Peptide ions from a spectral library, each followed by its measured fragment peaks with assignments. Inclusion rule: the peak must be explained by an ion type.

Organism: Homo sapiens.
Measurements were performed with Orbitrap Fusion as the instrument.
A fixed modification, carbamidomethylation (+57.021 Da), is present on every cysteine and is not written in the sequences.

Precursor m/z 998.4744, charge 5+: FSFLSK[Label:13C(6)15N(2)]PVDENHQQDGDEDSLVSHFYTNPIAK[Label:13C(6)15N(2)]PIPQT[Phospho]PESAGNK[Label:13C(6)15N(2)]
pico m/z 120.080, int. 53 "F immonium"
pico m/z 137.116, int. 100 "y1-H2O"
pico m/z 155.127, int. 9 "y1"
pico m/z 183.149, int. 33 "int(PI-CO)"
pico m/z 207.112, int. 15 "a2"
pico m/z 208.153, int. 29 "int(AK[Label:13C(6)15N(2)])"
pico m/z 211.144, int. 13 "int(PI)"
pico m/z 224.148, int. 20 "int(SK[Label:13C(6)15N(2)])"
pico m/z 226.118, int. 9 "int(PQ)"
pico m/z 235.108, int. 19 "b2"
pico m/z 282.181, int. 10 "int(PIA)"
pico m/z 326.191, int. 13 "y3"
pico m/z 347.253, int. 14 "int(K[Label:13C(6)15N(2)]PI)"
pico m/z 348.192, int. 11 "int(SFL)"
pico m/z 364.165, int. 66 "b3-H2O"
pico m/z 382.176, int. 30 "b3"
pico m/z 397.227, int. 12 "y4"
pico m/z 407.133, int. 9 "int(PQT[Phospho])"
pico m/z 418.290, int. 14 "int(PIAK[Label:13C(6)15N(2)])"
pico m/z 467.264, int. 14 "a4"
pico m/z 484.261, int. 18 "y5"
pico m/z 495.260, int. 12 "b4"
pico m/z 509.755, int. 16 "y10-H3PO4(2+)"
pico m/z 558.744, int. 37 "y10(2+)"
pico m/z 564.283, int. 9 "b5-H2O"
pico m/z 582.293, int. 11 "b5"
pico m/z 628.427, int. 13 "int(PIAK[Label:13C(6)15N(2)]PI)"
pico m/z 692.338, int. 12 "y7-H2O"
pico m/z 693.325, int. 9 "y7-NH3"
pico m/z 710.355, int. 95 "y7"
pico m/z 718.398, int. 9 "b6"
pico m/z 769.378, int. 14 "b13(2+)"
pico m/z 793.391, int. 24 "y8-H3PO4"
pico m/z 833.406, int. 8 "b14(2+)"
pico m/z 956.437, int. 9 "b25(3+)"
pico m/z 976.948, int. 9 "b17(2+)"
pico m/z 1018.500, int. 49 "y10-H3PO4"
pico m/z 1029.542, int. 11 "b9"
pico m/z 1044.486, int. 9 "b27(3+)"
pico m/z 1082.488, int. 22 "b28(3+)"
pico m/z 1098.479, int. 9 "y10-H2O"
pico m/z 1116.479, int. 63 "y10"
pico m/z 1133.495, int. 9 "b20-H2O(2+)"
pico m/z 1142.501, int. 11 "b20(2+)"
pico m/z 1228.635, int. 30 "y12-H3PO4"
pico m/z 1272.623, int. 10 "b11"
pico m/z 1283.583, int. 9 "b23-NH3(2+)"
pico m/z 1326.611, int. 33 "y12"
Estimated probability: 0.99

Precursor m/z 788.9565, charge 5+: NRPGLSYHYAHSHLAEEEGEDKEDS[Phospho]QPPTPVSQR
pico m/z 175.118, int. 7 "y1"
pico m/z 271.151, int. 7 "b2"
pico m/z 293.668, int. 16 "y5(2+)"
pico m/z 296.160, int. 10 "int(PPT)"
pico m/z 390.209, int. 17 "y3"
pico m/z 392.719, int. 7 "y7(2+)"
pico m/z 432.240, int. 8 "y8-H2O(2+)"
pico m/z 441.245, int. 83 "y8(2+)"
pico m/z 463.235, int. 17 "b8(2+)"
pico m/z 489.278, int. 7 "y4"
pico m/z 507.577, int. 24 "b13(3+)"
pico m/z 544.767, int. 10 "b9(2+)"
pico m/z 545.270, int. 18 "b14(3+)"
pico m/z 568.951, int. 18 "b15(3+)"
pico m/z 580.286, int. 7 "b10(2+)"
pico m/z 586.331, int. 100 "y5"
pico m/z 611.964, int. 17 "b16(3+)"
pico m/z 625.341, int. 8 "b6"
pico m/z 648.816, int. 12 "b11(2+)"
pico m/z 654.979, int. 14 "b17(3+)"
pico m/z 683.327, int. 12 "b12-H2O(2+)"
pico m/z 687.379, int. 17 "y6"
pico m/z 692.327, int. 17 "b12(2+)"
pico m/z 697.992, int. 14 "b18(3+)"
pico m/z 751.857, int. 10 "b13-H2O(2+)"
pico m/z 760.861, int. 22 "b13(2+)"
pico m/z 784.432, int. 79 "y7"
pico m/z 798.358, int. 8 "b21(3+)"
pico m/z 817.401, int. 12 "b14(2+)"
pico m/z 852.922, int. 11 "b15(2+)"
pico m/z 881.484, int. 65 "y8"
pico m/z 917.440, int. 15 "b16(2+)"
pico m/z 922.411, int. 9 "b24(3+)"
pico m/z 925.456, int. 8 "b8"
pico m/z 981.963, int. 8 "b17(2+)"
pico m/z 1046.481, int. 10 "b18(2+)"
pico m/z 1105.502, int. 7 "y20-H3PO4(2+)"
pico m/z 1139.519, int. 8 "b20(2+)"
pico m/z 1159.563, int. 8 "b10"
pico m/z 1197.033, int. 11 "b21(2+)"
Estimated probability: 0.99

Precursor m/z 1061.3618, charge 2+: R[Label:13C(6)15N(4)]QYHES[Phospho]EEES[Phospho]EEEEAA
pico m/z 161.090, int. 16 "y2"
pico m/z 295.172, int. 34 "b2"
pico m/z 312.115, int. 17 "int(EEA-H2O)"
pico m/z 330.125, int. 23 "int(EEA)"
pico m/z 370.121, int. 18 "int(EEE-H2O)"
pico m/z 388.130, int. 15 "int(EEE)"
pico m/z 430.239, int. 16 "a3"
pico m/z 458.233, int. 40 "b3"
pico m/z 595.289, int. 90 "b4"
pico m/z 639.727, int. 24 "b9(2+)"
pico m/z 674.236, int. 29 "b10-H3PO4(2+)"
pico m/z 724.328, int. 83 "b5"
pico m/z 738.757, int. 45 "b11-H3PO4(2+)"
pico m/z 793.347, int. 32 "b6-H3PO4"
pico m/z 803.277, int. 75 "b12-H3PO4(2+)"
pico m/z 867.797, int. 86 "b13-H3PO4(2+)"
pico m/z 922.386, int. 45 "b7-H3PO4"
pico m/z 932.317, int. 100 "b14-H3PO4(2+)"
pico m/z 967.836, int. 37 "b15-H3PO4(2+)"
pico m/z 1012.360, int. 24 "prec-H3PO4(2+)"
pico m/z 1051.426, int. 47 "b8-H3PO4"
pico m/z 1149.400, int. 24 "b8"
pico m/z 1180.466, int. 45 "b9-H3PO4"
pico m/z 1278.440, int. 25 "b9"
Estimated probability: 0.99